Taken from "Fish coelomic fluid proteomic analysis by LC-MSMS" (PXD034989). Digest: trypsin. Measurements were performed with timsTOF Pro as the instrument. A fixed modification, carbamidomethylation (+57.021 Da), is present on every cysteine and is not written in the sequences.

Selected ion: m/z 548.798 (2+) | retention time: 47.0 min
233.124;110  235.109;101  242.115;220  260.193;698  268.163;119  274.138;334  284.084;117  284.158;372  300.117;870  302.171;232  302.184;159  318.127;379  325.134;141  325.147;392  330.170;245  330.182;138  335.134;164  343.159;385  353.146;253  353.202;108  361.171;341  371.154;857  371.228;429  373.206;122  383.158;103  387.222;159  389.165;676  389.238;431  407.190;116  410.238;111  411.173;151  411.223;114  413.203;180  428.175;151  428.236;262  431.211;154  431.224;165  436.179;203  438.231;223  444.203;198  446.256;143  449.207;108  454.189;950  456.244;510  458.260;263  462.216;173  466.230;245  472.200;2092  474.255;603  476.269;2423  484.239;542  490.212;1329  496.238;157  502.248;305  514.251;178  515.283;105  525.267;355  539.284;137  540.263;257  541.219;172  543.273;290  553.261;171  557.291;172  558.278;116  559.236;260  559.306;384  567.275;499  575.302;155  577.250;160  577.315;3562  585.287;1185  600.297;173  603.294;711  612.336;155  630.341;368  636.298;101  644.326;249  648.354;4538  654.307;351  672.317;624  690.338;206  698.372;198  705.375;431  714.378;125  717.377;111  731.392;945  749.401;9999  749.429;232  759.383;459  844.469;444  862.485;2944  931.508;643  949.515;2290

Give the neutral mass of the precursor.
1095.581 Da; that is (m/z − 1.00728) times 2.

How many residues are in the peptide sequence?
Number of residues: 10.

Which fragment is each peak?
mz,ion
260.193,y2
389.238,y3
476.269,y4
577.315,y5
648.354,y6
749.401,y7
862.485,y8
949.515,y9
235.109,b2
371.228,y3-18
458.260,y4-18
559.306,y5-18
630.341,y6-18
731.392,y7-18
844.469,y8-18
931.508,y9-18
330.182,b3-18
431.224,b4-18
690.338,b7-18
274.138,internal-TAT
284.158,internal-SIT-18
300.117,internal-TSE-18
302.171,internal-SIT
318.127,internal-TSE
361.171,internal-TATS
373.206,internal-SITA
387.222,internal-ITAT
389.165,internal-ATSE
431.211,internal-TSEL

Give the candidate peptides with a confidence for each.
FSITATSELK
ID confidence: 0.99